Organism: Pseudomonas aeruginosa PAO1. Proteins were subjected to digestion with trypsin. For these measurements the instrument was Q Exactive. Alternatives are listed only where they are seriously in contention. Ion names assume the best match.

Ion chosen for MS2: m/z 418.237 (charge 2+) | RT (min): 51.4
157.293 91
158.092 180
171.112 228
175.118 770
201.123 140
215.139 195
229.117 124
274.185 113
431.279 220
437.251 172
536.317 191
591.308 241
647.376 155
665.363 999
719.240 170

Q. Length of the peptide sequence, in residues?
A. Residue count: 7.

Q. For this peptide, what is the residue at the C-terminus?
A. Arginine [R].

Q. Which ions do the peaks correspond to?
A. 175.12 (y_1 +R), 437.25 (y_3 +VY), 536.32 (y_4 +V), 665.36 (y_5 +E), 171.11 (b_2 +AV), 158.09 (y_1-NH3), 201.12 (VE-CO internal), 229.12 (VE internal)

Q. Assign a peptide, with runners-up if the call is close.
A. AVEVVYR, very strong

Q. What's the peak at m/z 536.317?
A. The signal at m/z 536.317 is annotated y_4: the last 4 residues (VVYR), charge 1+.